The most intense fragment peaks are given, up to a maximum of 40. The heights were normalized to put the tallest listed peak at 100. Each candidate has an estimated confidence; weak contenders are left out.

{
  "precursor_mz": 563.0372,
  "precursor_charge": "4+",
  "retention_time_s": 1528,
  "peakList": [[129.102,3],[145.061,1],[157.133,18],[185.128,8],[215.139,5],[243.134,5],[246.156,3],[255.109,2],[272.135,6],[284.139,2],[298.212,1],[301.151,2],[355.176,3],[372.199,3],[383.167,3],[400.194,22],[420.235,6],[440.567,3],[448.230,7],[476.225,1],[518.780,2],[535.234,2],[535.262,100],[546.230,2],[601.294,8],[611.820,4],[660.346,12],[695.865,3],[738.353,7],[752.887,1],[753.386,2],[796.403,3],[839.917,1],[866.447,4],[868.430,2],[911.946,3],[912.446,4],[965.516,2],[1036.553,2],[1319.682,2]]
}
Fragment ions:
246.156  y2+ +AR
601.294  y5+ +PEE
301.151  y5++
738.353  y6+ +H
866.447  y7+ +K
965.516  y8+ +V
1036.553  y9+ +A
518.780  y9++
611.820  y10++ +W
1319.682  y11+ +P
660.346  y11++
440.567  y11+++
695.865  y12++ +A
752.887  y13++ +N
796.403  y14++ +S
839.917  y15++ +S
868.430  y16++ +G
911.946  y17++ +S
185.128  b2+ +AI
298.212  b3+ +L
912.446  b10-H2O+
157.133  a2+
355.176  APW internal
753.386  y13++ M+1
Suggested sequence: AILESGSSNAPWAVKHPEEAR
How sure: very strong
Close rivals: none close
Modified residues: none
Share of listed intensity explained: 37%
Bonds covered: 16 of 20
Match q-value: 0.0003
Source protein: Cholinesterase (Bche, Q03311)
Location: 249-269
Protein's organism: Mus musculus

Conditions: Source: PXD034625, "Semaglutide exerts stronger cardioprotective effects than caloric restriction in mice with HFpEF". Organism: Mus musculus. Conditions of this sample: material: blood plasma. Proteins were digested with trypsin. Fragmentation | HCD.